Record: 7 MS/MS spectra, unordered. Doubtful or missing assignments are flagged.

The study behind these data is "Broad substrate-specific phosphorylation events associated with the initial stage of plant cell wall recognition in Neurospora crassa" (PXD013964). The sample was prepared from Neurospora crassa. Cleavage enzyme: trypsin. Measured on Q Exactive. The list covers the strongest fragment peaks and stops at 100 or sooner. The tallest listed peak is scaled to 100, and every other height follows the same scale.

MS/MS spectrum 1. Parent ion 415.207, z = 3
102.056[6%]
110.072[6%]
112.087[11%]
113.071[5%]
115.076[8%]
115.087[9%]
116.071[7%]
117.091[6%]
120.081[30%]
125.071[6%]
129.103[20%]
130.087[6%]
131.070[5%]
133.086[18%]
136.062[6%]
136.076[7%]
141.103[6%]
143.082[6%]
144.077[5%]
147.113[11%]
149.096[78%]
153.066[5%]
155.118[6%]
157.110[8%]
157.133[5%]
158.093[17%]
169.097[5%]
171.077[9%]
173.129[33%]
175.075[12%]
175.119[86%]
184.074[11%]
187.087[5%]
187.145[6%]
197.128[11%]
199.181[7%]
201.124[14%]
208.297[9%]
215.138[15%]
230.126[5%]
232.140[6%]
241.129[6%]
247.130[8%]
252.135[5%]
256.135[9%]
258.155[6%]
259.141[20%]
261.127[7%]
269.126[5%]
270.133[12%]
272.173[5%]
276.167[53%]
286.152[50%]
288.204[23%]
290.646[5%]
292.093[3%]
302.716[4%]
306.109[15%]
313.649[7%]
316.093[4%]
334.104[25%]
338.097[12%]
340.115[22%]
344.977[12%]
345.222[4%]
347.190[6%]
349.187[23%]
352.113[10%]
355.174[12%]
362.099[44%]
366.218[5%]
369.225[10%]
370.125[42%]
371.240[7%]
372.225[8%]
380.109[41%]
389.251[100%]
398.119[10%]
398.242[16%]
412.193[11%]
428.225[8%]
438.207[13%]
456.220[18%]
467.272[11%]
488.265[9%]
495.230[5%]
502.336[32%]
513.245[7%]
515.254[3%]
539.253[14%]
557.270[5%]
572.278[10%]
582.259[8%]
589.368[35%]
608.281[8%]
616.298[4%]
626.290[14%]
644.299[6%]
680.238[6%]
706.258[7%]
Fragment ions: 102.056 (imm E), 112.087 (imm R-NH3), 157.110 (y1-H2O+), 158.093 (y1-NH3+), 175.119 (y1+), 258.155 (a2+), 259.141 (y2-NH3+), 269.126 (b2-NH3+), 276.167 (y2+), 286.152 (b2+), 355.174 (b3-H3PO4+), 371.240 (y3-H2O+), 372.225 (y3-NH3+), 389.251 (y3+), 456.220 (b4-H3PO4+), 502.336 (y4+), 557.270 (b5-H3PO4+), 589.368 (y5+), 644.299 (b6-H3PO4+)
ID: RES(ph)TTSLITR (50%); or REST(ph)TSLITR (25%); or RESTT(ph)SLITR (25%)
Too few site-determining ions to place the modification firmly.
Protein: non-specific serine/threonine protein kinase (stk-40, Q7SBQ8); Neutral mass: 1242.599 Da

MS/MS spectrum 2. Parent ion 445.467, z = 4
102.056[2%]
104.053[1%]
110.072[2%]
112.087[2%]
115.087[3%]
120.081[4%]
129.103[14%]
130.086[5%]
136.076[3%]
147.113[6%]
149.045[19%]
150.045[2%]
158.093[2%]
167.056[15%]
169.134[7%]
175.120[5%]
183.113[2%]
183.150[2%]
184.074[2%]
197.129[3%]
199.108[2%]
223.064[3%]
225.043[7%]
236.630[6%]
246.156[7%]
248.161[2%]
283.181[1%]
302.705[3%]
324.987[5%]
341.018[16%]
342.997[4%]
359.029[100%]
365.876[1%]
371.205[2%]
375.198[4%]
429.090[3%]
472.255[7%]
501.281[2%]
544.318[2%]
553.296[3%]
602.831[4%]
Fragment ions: 102.056 (imm E), 112.087 (imm R-NH3), 158.093 (y1-NH3+), 175.120 (y1+), 236.630 (y4++), 246.156 (y2+), 375.198 (y3+), 472.255 (y4+)
ID: TRSDS(ph)KVPVGEAPEAR (35%); or T(ph)RSDSKVPVGEAPEAR (25%); or TRS(ph)DSKVPVGEAPEAR (25%)
Too few site-determining ions to place the modification firmly.
Protein: Cell wall biogenesis protein phosphatase Ssd1 (gul-1, Q1K842); Neutral mass: 1777.839 Da

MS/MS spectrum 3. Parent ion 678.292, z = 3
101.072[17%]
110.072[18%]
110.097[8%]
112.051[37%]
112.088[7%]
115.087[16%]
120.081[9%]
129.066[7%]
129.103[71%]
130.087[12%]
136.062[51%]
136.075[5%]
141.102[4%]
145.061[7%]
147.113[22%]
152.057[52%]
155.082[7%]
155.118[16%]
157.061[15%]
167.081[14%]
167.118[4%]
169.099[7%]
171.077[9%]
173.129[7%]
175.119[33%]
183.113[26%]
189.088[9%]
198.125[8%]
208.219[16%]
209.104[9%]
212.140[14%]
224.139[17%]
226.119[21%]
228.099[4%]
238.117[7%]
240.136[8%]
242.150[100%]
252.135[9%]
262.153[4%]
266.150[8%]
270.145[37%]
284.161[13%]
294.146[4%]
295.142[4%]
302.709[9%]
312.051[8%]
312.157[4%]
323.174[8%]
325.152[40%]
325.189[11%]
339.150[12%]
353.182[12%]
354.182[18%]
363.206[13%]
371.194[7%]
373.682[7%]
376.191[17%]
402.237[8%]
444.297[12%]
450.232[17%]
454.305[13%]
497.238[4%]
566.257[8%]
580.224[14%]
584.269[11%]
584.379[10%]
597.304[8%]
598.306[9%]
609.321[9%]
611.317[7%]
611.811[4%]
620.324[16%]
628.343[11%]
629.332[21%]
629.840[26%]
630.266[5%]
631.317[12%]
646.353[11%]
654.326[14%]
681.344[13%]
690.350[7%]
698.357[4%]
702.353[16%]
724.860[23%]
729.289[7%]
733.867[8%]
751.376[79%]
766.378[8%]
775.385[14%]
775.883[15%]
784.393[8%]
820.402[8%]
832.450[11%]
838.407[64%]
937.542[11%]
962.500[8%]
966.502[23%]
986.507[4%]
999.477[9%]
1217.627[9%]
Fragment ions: 112.088 (imm R-NH3), 120.081 (imm F), 157.061 (b2-H3PO4+), 175.119 (y1+), 262.153 (y2+), 270.145 (b3-H3PO4+), 371.194 (b4-H3PO4+), 376.191 (y7++), 450.232 (y4+), 597.304 (y5+), 654.326 (y6+), 690.350 (y14-H3PO4++), 733.867 (y15-H3PO4++), 751.376 (y7+), 784.393 (y16-H3PO4++), 820.402 (y8-H2O+), 838.407 (y8+), 966.502 (y9+)
ID: SS(ph)LTSGS(ph)SSIKSPGFSTSR (30%); or S(ph)SLTSGS(ph)SSIKSPGFSTSR (15%); or SS(ph)LTSGSS(ph)SIKSPGFSTSR (15%); or SS(ph)LTSGSSS(ph)IKSPGFSTSR (10%)
Too few site-determining ions to place the modification firmly.
Neutral mass: 2031.854 Da

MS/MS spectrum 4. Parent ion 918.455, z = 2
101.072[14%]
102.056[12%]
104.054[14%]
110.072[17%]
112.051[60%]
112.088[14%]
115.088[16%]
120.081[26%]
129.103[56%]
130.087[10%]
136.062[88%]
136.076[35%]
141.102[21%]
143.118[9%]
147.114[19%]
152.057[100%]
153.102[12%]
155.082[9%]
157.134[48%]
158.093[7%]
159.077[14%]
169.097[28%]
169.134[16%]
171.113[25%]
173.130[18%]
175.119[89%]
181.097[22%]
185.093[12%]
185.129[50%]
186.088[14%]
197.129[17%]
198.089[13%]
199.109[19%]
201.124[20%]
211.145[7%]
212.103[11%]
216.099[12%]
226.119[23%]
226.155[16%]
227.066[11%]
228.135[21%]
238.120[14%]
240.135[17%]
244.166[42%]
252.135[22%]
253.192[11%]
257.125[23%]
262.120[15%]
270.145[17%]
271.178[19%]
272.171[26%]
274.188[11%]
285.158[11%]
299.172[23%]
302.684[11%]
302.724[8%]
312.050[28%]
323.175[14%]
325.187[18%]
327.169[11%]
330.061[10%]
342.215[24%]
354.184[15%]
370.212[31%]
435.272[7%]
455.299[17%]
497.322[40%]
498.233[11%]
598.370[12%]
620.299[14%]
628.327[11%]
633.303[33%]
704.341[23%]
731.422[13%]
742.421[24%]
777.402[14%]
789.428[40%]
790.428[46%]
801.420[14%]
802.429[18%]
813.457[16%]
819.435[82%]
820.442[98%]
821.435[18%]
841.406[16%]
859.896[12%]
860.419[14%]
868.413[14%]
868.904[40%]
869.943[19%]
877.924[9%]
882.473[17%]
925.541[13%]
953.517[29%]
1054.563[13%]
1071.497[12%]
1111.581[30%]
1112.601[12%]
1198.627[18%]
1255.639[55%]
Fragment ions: 112.088 (imm R-NH3), 129.103 (y1-H2O+), 130.087 (y1-NH3+), 147.114 (y1+), 157.134 (a2+), 185.129 (b2+), 186.088 (int. AGG), 198.089 (int. AGS-H2O), 216.099 (int. AGS), 226.155 (y2-H2O+), 228.135 (int. GGL), 244.166 (y2+), 285.158 (int. GGLG), 299.172 (int. LAGG), 342.215 (a5+), 370.212 (b5+), 497.322 (y4+), 598.370 (y5+), 628.327 (y14-H3PO4++), 742.421 (y7+), 777.402 (y18-H3PO4++), 813.457 (y8+), 882.473 (y9-H3PO4+), 953.517 (y10-H3PO4+), 1054.563 (y11-H3PO4+), 1111.581 (y12-H3PO4+), 1198.627 (y13-H3PO4+), 1255.639 (y14-H3PO4+)
ID: ALAGGLGSGTAS(ph)AGSTPRPK (95%)
Protein: G-patch domain-containing protein (NCU06950, Q7S0X4); Neutral mass: 1834.895 Da; Stretches of unproven order: A1-L2, A3-G5, L6-S12, G14-S15, P17-R18

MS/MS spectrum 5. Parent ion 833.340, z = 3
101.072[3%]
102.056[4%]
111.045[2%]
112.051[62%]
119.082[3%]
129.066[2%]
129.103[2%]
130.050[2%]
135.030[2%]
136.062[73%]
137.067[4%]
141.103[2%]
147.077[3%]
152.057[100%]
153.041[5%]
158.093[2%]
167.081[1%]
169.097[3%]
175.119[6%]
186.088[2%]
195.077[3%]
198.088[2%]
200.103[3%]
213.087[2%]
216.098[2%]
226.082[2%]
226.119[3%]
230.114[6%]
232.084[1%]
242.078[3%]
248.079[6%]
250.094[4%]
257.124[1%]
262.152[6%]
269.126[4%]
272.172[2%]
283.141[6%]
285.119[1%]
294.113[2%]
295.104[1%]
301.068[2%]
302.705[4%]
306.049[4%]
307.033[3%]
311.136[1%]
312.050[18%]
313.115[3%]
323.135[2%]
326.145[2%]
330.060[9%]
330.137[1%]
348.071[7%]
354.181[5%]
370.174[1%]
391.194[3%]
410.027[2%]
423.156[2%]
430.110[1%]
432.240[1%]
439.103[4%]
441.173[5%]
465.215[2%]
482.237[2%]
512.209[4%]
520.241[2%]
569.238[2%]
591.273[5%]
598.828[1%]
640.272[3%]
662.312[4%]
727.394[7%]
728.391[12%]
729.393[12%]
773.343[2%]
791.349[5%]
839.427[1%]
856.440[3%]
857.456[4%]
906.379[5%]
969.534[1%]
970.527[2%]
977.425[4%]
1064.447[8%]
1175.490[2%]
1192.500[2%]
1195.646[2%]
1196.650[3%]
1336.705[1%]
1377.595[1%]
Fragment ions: 101.072 (imm Q), 102.056 (imm E), 158.093 (y1-NH3+), 175.119 (y1+), 242.078 (b3-H3PO4+), 262.152 (y2+), 313.115 (b4-H3PO4+), 391.194 (y3+), 441.173 (b5-H3PO4+), 512.209 (b6-H3PO4+), 520.241 (y4+), 569.238 (b7-H3PO4+), 591.273 (y5+), 640.272 (b8-H3PO4+), 662.312 (y6+), 773.343 (y15++), 791.349 (y7+), 906.379 (y8+), 977.425 (y9+), 1064.447 (y10+), 1175.490 (y11-NH3+), 1192.500 (y11+), 1377.595 (y13+)
ID: DGS(ph)AQAGASQPANAQSADEAAEESR (70%); or DGSAQAGAS(ph)QPANAQSADEAAEESR (20%)
Too few site-determining ions to place the modification firmly.
Protein: JmjC domain-containing protein (dmm-1, Q1K4Y2); Neutral mass: 2496.998 Da

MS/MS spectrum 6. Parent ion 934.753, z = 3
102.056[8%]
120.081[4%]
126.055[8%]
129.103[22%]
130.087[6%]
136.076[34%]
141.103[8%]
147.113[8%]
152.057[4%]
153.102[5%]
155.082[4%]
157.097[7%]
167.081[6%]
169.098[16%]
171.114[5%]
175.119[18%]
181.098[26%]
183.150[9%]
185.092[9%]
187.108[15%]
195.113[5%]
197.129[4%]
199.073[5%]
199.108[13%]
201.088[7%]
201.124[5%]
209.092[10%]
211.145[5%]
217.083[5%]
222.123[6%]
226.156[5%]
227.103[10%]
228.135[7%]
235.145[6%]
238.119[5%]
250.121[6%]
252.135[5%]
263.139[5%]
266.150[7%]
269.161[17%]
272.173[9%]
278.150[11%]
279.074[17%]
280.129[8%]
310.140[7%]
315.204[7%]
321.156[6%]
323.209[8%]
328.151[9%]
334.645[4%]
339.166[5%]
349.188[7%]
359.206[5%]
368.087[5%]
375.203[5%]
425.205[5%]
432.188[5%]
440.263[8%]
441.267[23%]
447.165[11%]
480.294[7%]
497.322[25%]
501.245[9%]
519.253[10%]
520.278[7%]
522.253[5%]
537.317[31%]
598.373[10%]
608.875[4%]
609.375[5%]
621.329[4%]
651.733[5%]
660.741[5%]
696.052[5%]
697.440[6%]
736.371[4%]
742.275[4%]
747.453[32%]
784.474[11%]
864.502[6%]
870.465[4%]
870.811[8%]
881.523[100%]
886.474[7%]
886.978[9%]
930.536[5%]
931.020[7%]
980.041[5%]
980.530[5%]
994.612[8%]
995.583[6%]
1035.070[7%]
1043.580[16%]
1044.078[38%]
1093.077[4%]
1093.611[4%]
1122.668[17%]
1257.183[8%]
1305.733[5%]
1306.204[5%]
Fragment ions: 102.056 (imm E), 136.076 (imm Y), 175.119 (y1+), 201.088 (b2+), 228.135 (int. VGA), 323.209 (int. PPK), 368.087 (b3+), 441.267 (y8++), 480.294 (y4-NH3+), 497.322 (y4+), 598.373 (y5+), 660.741 (b12-H3PO4++), 697.440 (y6+), 742.275 (b13-H3PO4++), 784.474 (y7+), 864.502 (y8-NH3+), 881.523 (y8+), 994.612 (y9+), 1122.668 (y11+)
ID: AES(ph)PSDRS(ph)PDSEYVGALPSVTPPKR (55%); or AES(ph)PSDRSPDS(ph)EYVGALPSVTPPKR (15%); or AES(ph)PS(ph)DRSPDSEYVGALPSVTPPKR (15%)
Too few site-determining ions to place the modification firmly.
Protein: Triacylglycerol lipase (NCU02148, Q7SER8); Neutral mass: 2801.237 Da

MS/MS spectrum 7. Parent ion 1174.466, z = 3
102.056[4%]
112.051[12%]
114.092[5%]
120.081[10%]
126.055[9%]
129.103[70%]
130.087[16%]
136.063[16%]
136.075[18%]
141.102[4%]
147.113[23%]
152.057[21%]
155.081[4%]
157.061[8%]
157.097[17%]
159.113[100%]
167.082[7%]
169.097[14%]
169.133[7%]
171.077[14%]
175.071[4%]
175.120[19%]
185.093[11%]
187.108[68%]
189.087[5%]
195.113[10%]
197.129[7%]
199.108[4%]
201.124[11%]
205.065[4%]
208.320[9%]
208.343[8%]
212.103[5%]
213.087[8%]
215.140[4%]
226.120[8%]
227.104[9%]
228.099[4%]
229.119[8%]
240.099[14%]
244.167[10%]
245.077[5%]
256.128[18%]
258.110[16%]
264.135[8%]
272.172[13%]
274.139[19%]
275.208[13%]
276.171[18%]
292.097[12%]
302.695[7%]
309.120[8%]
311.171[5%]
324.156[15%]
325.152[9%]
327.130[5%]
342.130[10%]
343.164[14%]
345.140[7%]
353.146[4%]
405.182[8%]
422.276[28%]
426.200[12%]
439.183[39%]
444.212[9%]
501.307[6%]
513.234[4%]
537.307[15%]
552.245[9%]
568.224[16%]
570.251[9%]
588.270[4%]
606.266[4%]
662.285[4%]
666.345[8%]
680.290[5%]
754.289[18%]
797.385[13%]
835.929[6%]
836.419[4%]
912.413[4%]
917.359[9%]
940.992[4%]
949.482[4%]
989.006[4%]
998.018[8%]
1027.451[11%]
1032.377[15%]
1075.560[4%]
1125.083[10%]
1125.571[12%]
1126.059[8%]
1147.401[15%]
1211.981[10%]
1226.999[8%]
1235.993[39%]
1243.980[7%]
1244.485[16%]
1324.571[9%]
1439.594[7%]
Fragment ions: 102.056 (imm E), 120.081 (imm F), 129.103 (y1-H2O+), 130.087 (y1-NH3+), 136.075 (imm Y), 147.113 (y1+), 159.113 (a2+), 169.097 (b2-H2O+), 187.108 (b2+), 256.128 (b3-H2O+), 274.139 (b3+), 275.208 (y2+), 292.097 (int. SGM(ox)), 324.156 (int. PPE), 342.130 (int. PED), 343.164 (b4-H2O+), 405.182 (int. SGM(ox)L), 422.276 (y3+), 439.183 (int. PPED), 444.212 (b5-H2O+), 537.307 (y4+), 568.224 (int. PPEDE), 606.266 (b7+), 666.345 (y5+), 797.385 (y6+), 912.413 (y7+), 1235.993 (y21-H3PO4++), 1324.571 (y11-H3PO4+), 1439.594 (y12-H3PO4+)
ID: SVSSTSGM(ox)LSPPEDEGEYDDLS(ph)DDDMEDFKK (90%)
Protein: Sas10/Utp3 family protein (NCU00301, Q7RZR3); Neutral mass: 3520.376 Da; Stretches of unproven order: S1-V2, S4-G7, M8-D24